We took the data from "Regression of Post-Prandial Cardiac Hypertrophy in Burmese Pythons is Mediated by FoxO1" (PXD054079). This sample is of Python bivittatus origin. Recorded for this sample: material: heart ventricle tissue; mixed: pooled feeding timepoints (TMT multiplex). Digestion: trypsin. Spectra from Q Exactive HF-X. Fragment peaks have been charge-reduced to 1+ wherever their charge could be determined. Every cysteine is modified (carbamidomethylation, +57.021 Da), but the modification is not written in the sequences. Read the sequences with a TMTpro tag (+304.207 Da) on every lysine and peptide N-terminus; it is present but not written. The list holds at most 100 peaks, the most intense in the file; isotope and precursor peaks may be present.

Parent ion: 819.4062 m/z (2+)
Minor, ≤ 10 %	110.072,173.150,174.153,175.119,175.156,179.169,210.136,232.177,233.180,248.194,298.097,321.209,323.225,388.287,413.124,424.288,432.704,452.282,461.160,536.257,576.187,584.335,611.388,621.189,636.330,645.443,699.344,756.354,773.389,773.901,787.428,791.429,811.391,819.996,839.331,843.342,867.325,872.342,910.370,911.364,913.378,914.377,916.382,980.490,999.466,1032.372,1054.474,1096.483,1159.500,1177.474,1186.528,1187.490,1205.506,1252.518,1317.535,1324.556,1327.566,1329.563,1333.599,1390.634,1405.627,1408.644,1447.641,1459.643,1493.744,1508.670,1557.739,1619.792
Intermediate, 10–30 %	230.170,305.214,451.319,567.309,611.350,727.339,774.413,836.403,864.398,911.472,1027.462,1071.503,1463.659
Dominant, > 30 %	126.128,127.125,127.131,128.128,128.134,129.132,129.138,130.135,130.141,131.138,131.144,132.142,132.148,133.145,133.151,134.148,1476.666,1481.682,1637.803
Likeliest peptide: FDCHYCK
Estimated probability: 0.99
Modifications: only the fixed ones | Calculated monoisotopic mass: 1636.7987 Da | Error: -0.5 ppm | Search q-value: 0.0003 | Protein: Four and a half LIM domains protein 2 (FHL2, A0A9F2R1F9) | Protein positions: 5-11 | Measured neutral mass: 1636.798 Da | Stretches of unproven order: none
Peak assignments: 451.319: y1, 611.350: y2, 774.413: y3, 911.472: y4, 1071.503: y5, 536.257: y5++, 1186.528: y6, 452.282: b1, 567.309: b2, 727.339: b3, 864.398: b4, 432.704: b4++, 1027.462: b5, 1187.490: b6, 1054.474: y5-NH3, 424.288: a1, 699.344: a3, 836.403: a4, 999.466: a5, 1159.500: a6, 1637.803: parent, 413.124: int(DCH), 461.160: int(CHY), 576.187: int(DCHY), 621.189: int(CHYC), 110.072: immonium H, 305.214: intact tag, 126.128: reporter, 127.125: reporter, 127.131: reporter, 128.128: reporter, 128.134: reporter, 129.132: reporter, 129.138: reporter, 130.135: reporter, 130.141: reporter, 131.138: reporter, 131.144: reporter, 132.142: reporter, 132.148: reporter, 133.145: reporter, 133.151: reporter, 134.148: reporter